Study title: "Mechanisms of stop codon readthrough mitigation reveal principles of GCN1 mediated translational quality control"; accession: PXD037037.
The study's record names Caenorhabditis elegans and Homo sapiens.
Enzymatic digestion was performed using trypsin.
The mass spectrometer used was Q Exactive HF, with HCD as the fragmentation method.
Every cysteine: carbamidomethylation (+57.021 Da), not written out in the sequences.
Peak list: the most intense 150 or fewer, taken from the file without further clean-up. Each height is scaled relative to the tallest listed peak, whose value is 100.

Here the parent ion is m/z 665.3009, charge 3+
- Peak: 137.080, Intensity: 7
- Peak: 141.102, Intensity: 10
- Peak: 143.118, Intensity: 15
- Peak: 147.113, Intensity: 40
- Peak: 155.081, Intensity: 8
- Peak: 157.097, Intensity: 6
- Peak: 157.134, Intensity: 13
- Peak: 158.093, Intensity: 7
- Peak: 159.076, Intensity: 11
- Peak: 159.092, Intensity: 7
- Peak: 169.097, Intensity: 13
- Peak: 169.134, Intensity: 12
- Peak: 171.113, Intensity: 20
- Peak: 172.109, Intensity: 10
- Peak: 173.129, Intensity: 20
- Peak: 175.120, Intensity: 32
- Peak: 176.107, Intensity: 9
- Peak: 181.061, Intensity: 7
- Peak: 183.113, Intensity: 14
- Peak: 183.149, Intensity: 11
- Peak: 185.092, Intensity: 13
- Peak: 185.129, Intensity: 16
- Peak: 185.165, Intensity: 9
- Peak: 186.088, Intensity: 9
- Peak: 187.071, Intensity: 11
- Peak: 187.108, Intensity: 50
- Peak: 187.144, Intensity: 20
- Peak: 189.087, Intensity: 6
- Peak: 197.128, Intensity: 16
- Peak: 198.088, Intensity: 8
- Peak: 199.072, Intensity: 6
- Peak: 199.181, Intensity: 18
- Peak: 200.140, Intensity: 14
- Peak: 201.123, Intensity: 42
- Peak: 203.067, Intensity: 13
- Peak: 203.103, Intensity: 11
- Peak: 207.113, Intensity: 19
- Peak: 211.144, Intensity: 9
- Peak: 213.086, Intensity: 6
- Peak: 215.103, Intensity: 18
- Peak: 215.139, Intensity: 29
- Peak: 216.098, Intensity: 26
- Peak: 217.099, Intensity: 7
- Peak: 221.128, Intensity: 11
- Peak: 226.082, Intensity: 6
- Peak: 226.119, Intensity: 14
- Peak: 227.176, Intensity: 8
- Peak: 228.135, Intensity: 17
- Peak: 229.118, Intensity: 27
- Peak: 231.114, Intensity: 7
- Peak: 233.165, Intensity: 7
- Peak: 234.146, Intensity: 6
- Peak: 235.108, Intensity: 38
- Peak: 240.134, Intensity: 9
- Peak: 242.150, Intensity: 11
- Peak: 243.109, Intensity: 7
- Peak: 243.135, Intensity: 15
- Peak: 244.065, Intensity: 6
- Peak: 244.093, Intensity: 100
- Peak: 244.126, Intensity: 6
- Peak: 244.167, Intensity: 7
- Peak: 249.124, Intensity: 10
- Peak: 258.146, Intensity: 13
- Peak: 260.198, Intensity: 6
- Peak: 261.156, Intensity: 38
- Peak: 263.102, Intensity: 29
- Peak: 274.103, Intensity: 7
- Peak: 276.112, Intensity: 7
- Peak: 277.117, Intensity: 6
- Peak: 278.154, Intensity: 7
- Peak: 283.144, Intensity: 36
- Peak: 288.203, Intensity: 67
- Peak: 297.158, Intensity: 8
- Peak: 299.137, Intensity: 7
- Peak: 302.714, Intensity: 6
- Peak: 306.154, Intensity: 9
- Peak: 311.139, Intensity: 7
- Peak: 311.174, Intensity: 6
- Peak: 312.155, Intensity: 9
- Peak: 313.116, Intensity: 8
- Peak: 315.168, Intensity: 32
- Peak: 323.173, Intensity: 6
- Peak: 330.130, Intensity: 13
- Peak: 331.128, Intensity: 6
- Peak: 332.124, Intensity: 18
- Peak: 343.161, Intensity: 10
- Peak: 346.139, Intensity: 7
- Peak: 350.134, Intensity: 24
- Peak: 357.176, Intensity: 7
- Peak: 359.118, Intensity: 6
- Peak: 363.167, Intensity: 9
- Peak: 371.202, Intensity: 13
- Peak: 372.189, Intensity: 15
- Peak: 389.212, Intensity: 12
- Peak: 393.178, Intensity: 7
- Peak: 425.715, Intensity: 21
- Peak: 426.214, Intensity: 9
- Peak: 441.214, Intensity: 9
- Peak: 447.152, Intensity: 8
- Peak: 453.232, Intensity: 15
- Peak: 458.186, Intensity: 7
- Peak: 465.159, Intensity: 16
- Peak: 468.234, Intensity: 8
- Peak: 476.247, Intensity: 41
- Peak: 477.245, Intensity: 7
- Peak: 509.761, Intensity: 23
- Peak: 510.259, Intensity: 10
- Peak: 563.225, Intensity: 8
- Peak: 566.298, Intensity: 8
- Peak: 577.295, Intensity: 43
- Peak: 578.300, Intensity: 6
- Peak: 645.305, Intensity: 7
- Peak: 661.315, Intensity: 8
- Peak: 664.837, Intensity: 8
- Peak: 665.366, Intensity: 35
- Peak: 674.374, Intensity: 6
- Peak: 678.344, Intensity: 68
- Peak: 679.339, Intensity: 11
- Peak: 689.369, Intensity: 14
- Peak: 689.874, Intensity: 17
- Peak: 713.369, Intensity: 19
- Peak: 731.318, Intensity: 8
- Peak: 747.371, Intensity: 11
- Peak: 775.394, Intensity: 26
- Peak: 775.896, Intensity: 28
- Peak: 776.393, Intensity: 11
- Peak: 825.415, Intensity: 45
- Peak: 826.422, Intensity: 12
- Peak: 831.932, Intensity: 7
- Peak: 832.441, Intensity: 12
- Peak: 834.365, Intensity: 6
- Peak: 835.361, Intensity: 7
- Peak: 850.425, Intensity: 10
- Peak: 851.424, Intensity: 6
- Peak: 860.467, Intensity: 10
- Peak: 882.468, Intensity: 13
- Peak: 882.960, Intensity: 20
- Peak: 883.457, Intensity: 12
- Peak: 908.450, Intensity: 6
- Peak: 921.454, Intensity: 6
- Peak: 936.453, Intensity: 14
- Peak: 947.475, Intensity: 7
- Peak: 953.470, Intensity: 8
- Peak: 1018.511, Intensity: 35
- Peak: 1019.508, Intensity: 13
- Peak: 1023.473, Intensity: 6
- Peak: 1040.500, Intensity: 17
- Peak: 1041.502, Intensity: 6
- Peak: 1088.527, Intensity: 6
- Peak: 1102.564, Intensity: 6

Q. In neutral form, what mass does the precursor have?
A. 1992.881 Da, i.e. (m/z − 1.00728) × 3.

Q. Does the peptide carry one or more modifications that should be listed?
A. Negative.

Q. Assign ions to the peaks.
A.
* 147.113 = y1
* 216.098 = a3
* 217.099 = a3 iso1
* 226.082 = b3-H2O
* 244.093 = b3
* 261.156 = y2
* 315.168 = a4
* 330.130 = internal DVD
* 332.124 = internal DSF-H2O
* 343.161 = b4
* 350.134 = internal DSF
* 363.167 = internal FSQ
* 371.202 = y3-H2O
* 372.189 = y3-NH3
* 389.212 = y3
* 458.186 = b5
* 465.159 = internal DSFD
* 468.234 = y8-H2O++
* 476.247 = y4
* 577.295 = y5
* 578.300 = y5 iso1
* 661.315 = y6-NH3
* 678.344 = y6
* 825.415 = y7
* 826.422 = y7 iso1
* 953.470 = y8
* 1023.473 = y9-NH3
* 1040.500 = y9
* 1041.502 = y9 iso1

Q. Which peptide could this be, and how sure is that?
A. GADVDSFDFSQFTTSQNK
Confidence: 99%
Alternatives: none

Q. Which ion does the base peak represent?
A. For m/z 244.093, the assignment is b3: the first 3 residues (GAD), charge 1+.